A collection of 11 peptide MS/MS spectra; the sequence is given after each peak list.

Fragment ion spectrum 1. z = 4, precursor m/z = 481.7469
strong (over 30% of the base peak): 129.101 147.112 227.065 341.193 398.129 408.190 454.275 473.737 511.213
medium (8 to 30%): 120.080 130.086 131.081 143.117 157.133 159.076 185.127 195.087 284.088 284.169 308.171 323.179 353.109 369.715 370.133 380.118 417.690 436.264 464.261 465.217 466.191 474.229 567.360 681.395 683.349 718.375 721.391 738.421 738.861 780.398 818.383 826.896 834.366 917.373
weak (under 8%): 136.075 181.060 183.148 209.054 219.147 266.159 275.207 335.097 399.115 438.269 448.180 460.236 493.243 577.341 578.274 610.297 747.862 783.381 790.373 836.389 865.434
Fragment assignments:
147.112,y1 +K
275.207,y2 +K
438.269,y3 +Y
783.381,y6 +DTE
578.274,y9²⁺ +KED
683.349,y11²⁺ +PI
747.862,y12²⁺ +E
826.896,y14²⁺ +SA
159.076,b2 +TG
129.101,y1-H2O
130.086,y1-NH3
738.861,y12-H2O²⁺
818.383,y14-NH3²⁺
131.081,a2
136.075,imm. Y
Proposed peptide: TGISAEPIKEDDTEYKK - 90%
Modifications: none; Precursor error: +5.8 ppm; Matched intensity: 21%; Order not fixed by the main ion series: T1-G2, S4-A5, P7-I8, K9-D11, D12-E14

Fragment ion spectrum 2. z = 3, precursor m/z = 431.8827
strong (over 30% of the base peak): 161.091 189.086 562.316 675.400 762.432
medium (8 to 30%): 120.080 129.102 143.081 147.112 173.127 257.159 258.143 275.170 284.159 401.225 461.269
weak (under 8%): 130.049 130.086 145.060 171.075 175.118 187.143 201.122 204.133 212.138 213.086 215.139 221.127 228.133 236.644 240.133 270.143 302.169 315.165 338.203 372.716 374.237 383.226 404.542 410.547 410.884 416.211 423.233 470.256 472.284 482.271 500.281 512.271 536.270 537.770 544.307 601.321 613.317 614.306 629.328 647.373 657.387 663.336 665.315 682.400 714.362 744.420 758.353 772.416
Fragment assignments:
147.112,y1 +K
536.270,y4 +M(ox)LE
665.315,y5 +E
500.281,b4
629.328,b5 +E
315.165,b5²⁺
129.102,y1-H2O
130.086,y1-NH3
258.143,y2-H2O
601.321,y5-CH4SO
482.271,b4-H2O
472.284,a4
410.547,p-CH4SO³⁺
410.884,p-CH4SO³⁺ isotope
Proposed peptide: LRETEEM(ox)LEK - 90%
Modifications: oxidation on M7; Precursor error: -1.5 ppm; Matched intensity: 12%; Order not fixed by the main ion series: L1-T4, M7-E9

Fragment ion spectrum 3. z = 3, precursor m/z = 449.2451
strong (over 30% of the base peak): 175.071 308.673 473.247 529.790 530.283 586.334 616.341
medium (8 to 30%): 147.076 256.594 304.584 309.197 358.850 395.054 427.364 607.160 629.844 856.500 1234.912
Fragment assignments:
473.247,y7²⁺
529.790,y8²⁺ +L
586.334,y9²⁺ +L
629.844,y10²⁺ +S
175.071,b2 +SS
147.076,a2
Proposed peptide: SSLLGLWEERR - 90%
Modifications: none; Precursor error: -1.1 ppm; Matched intensity: 49%; Order not fixed by the main ion series: G5-R11

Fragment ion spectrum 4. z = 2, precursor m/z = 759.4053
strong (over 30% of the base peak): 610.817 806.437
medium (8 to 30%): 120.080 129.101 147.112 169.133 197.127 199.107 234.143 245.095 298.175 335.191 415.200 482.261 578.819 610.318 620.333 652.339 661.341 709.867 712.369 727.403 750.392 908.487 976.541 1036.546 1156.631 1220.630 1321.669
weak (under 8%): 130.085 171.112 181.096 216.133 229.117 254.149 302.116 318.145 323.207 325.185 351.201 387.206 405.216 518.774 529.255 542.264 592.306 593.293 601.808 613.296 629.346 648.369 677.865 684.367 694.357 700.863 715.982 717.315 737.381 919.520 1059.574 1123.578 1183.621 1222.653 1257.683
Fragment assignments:
147.112,y1 +K
234.143,y2 +S
335.191,y3 +T
482.261,y4 +F
610.318,y5 +Q
806.437,y7 +PV
919.520,y8 +L
976.541,y9 +G
1123.578,y10 +M(ox)
1220.630,y11 +P
610.817,y11²⁺
1321.669,y12 +T
661.341,y12²⁺
709.867,y13²⁺ +P
197.127,b2 +VP
298.175,b3 +T
542.264,b5 +PM(ox)
712.369,b7 +GL
908.487,b9 +PV
1036.546,b10 +Q
1183.621,b11 +F
129.101,y1-H2O
130.085,y1-NH3
216.133,y2-H2O
592.306,y5-H2O
593.293,y5-NH3
1059.574,y10-CH4SO
1156.631,y11-CH4SO
578.819,y11-CH4SO²⁺
601.808,y11-H2O²⁺
1257.683,y12-CH4SO
629.346,y12-CH4SO²⁺
652.339,y12-H2O²⁺
677.865,y13-CH4SO²⁺
700.863,y13-H2O²⁺
648.369,b7-CH4SO
694.357,b7-H2O
169.133,a2
684.367,a7
727.403,p-CH4SO²⁺
750.392,p-H2O²⁺
171.112,int GL
181.096,int PT-H2O
199.107,int PT
245.095,int PM(ox)
302.116,int PM(ox)G
318.145,int M(ox)GL
325.185,int PVQ
415.200,int PM(ox)GL
613.296,int PTPM(ox)GL
120.080,imm. F
Proposed peptide: VPTPM(ox)GLPVQFTSK - 99%
Modifications: oxidation on M5; Precursor error: +0.1 ppm; Matched intensity: 93%; Order not fixed by the main ion series: P8-V9

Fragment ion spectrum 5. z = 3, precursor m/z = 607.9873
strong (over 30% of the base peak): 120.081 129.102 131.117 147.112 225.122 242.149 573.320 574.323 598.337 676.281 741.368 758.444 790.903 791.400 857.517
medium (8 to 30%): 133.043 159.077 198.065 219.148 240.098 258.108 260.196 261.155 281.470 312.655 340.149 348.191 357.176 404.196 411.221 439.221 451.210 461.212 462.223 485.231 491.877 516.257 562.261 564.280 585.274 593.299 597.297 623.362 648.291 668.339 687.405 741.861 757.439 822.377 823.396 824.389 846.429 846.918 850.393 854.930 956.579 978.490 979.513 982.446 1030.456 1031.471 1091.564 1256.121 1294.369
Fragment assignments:
147.112,y1 +K
261.155,y2 +N
593.299,y5 +GQF
850.393,y7 +EQ
978.490,y8 +K
1091.564,y9 +L
741.368,y12²⁺ +FNE
790.903,y13²⁺ +V
854.930,y14²⁺ +Q
242.149,b2 +LQ
129.102,y1-H2O
846.429,y14-NH3²⁺
225.122,b2-NH3
357.176,int NEL
461.212,int QGQF
120.081,imm. F
791.400,y13²⁺ isotope
Proposed peptide: LQVFNELKEQGQFNK - 99%
Modifications: none; Precursor error: -1.1 ppm; Matched intensity: 33%; Order not fixed by the main ion series: F4-E6, E9-Q10, G11-F13

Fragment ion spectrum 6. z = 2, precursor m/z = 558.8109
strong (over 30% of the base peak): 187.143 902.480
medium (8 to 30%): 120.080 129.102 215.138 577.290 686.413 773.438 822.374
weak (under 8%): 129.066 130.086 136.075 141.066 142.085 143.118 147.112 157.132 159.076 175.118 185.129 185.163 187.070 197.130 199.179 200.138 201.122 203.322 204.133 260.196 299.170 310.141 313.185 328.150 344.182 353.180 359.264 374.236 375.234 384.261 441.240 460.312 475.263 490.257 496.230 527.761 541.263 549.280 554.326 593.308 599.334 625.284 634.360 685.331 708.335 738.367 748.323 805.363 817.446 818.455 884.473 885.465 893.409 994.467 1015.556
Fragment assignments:
147.112,y1 +K
260.196,y2 +L
359.264,y3 +V
460.312,y4 +T
686.413,y6 +PE
773.438,y7 +S
902.480,y8 +E
1015.556,y9 +I
215.138,b2 +TI
344.182,b3 +E
129.102,y1-H2O
130.086,y1-NH3
884.473,y8-H2O
197.130,b2-H2O
187.143,a2
201.122,int TV
310.141,int PET-H2O
328.150,int PET
Proposed peptide: TIESPETVLK - 99%
Modifications: none; Precursor error: -0.1 ppm; Matched intensity: 60%; Order not fixed by the main ion series: P5-E6

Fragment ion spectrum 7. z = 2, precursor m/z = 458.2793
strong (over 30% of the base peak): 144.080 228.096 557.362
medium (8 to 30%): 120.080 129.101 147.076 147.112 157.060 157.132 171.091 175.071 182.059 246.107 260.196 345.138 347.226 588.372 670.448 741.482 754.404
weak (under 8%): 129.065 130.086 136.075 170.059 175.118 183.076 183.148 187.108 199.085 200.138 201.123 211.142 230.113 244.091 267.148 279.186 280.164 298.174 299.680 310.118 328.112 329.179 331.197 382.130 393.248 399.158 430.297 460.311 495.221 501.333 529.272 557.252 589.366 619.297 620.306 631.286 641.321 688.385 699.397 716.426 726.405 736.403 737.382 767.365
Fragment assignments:
147.112,y1 +K
260.196,y2 +L
347.226,y3 +S
460.311,y4 +I
557.362,y5 +P
279.186,y5²⁺
670.448,y6 +I
741.482,y7 +A
175.071,b2 +SS
246.107,b3 +A
129.101,y1-H2O
130.086,y1-NH3
157.060,b2-H2O
228.096,b3-H2O
147.076,a2
280.164,int PIS-H2O
298.174,int PIS
Proposed peptide: SSAIPISLK - 99%
Modifications: none; Precursor error: +0.4 ppm; Matched intensity: 42%; Order not fixed by the main ion series: none

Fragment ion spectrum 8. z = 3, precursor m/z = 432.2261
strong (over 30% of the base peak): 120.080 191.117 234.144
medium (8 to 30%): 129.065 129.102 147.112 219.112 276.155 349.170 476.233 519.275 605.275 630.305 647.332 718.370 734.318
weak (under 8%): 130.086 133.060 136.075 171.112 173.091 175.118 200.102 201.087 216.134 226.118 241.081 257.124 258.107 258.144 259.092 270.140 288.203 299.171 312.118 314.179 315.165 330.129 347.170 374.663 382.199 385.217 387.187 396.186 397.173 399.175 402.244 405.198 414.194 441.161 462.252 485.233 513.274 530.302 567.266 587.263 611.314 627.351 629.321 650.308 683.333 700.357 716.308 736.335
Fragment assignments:
175.118,y1 +R
402.244,y3 +QV
530.302,y4 +Q
627.351,y5 +P
314.179,y5²⁺
399.175,b3 +FNH
567.266,b5 +PA
385.217,y3-NH3
513.274,y4-NH3
120.080,imm. F
Proposed peptide: FNHPATPQQVR - 99%
Modifications: none; Precursor error: -1.0 ppm; Matched intensity: 25%; Order not fixed by the main ion series: F1-H3, P4-A5, Q9-V10

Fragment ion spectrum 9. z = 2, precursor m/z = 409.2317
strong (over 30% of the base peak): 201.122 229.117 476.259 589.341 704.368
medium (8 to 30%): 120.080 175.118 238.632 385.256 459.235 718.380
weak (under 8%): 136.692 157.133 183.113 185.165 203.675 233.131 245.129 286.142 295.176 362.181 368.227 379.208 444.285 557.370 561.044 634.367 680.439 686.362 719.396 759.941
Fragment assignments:
175.118,y1 +R
379.208,y3 +GF
476.259,y4 +P
238.632,y4²⁺
589.341,y5 +L
295.176,y5²⁺
229.117,b2 +DL
362.181,y3-NH3
459.235,y4-NH3
201.122,a2
120.080,imm. F
Proposed peptide: DLLPGFR - 90%
Modifications: none; Precursor error: -0.7 ppm; Matched intensity: 73%; Order not fixed by the main ion series: D1-L2, G5-F6

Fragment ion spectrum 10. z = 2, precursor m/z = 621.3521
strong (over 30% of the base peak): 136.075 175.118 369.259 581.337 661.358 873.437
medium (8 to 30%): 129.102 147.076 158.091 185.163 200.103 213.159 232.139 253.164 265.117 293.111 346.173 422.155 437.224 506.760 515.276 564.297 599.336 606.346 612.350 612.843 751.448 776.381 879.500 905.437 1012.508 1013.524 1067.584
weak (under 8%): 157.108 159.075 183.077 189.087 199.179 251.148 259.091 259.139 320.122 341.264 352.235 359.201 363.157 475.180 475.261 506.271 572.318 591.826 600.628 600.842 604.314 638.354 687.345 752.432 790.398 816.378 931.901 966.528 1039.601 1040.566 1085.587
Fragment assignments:
175.118,y1 +R
661.358,y6
776.381,y7 +D
873.437,y8 +P
437.224,y8²⁺
515.276,y9²⁺ +R
213.159,b2 +VL
369.259,b3 +R
581.337,b5 +PD
638.354,b6 +G
751.448,b7 +L
879.500,b8 +Q
966.528,b9 +S
1067.584,b10 +T
157.108,y1-H2O
158.091,y1-NH3
259.139,y2-NH3
346.173,y3-NH3
1012.508,y9-NH3
506.271,y9-H2O²⁺
506.760,y9-NH3²⁺
352.235,b3-NH3
475.261,b9-NH3²⁺
185.163,a2
341.264,a3
612.350,p-H2O²⁺
612.843,p-NH3²⁺
189.087,int ST
Proposed peptide: VLRPDGLQSTR - 99%
Modifications: none; Precursor error: +0.7 ppm; Matched intensity: 66%; Order not fixed by the main ion series: V1-L2

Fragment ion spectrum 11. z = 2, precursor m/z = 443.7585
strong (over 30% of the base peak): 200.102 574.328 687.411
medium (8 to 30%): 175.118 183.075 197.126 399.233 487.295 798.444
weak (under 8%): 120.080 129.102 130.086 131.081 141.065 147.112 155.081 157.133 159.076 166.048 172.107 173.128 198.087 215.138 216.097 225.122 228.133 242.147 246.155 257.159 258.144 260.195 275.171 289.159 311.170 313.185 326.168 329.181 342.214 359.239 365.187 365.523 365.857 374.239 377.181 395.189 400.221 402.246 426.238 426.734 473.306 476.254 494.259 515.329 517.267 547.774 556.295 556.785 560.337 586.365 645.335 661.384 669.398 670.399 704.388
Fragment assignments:
175.118,y1 +R
246.155,y2 +A
359.239,y3 +I
487.295,y4 +Q
574.328,y5 +S
687.411,y6 +L
200.102,b2 +AQ
313.185,b3 +L
400.221,b4 +S
342.214,y3-NH3
669.398,y6-H2O
798.444,y7-NH3
399.233,y7-H2O²⁺
183.075,b2-NH3
172.107,a2
198.087,int SQ-H2O
216.097,int SQ
242.147,int QL
311.170,int QLS-H2O
329.181,int QLS
Proposed peptide: AQLSQIAR - 99%
Modifications: none; Precursor error: -0.9 ppm; Matched intensity: 70%; Order not fixed by the main ion series: A1-Q2

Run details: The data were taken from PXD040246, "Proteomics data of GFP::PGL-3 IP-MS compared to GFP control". organism=Caenorhabditis elegans. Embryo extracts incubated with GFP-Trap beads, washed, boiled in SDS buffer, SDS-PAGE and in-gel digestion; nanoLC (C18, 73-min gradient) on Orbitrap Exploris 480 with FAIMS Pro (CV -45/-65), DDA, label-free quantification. Conditions of this sample: material: embryos; treatment: heat stress (26 °C); extract: GFP-Trap immunoprecipitation. Digested with trypsin. The instrument in this experiment was Orbitrap Exploris 480; ions were fragmented by HCD.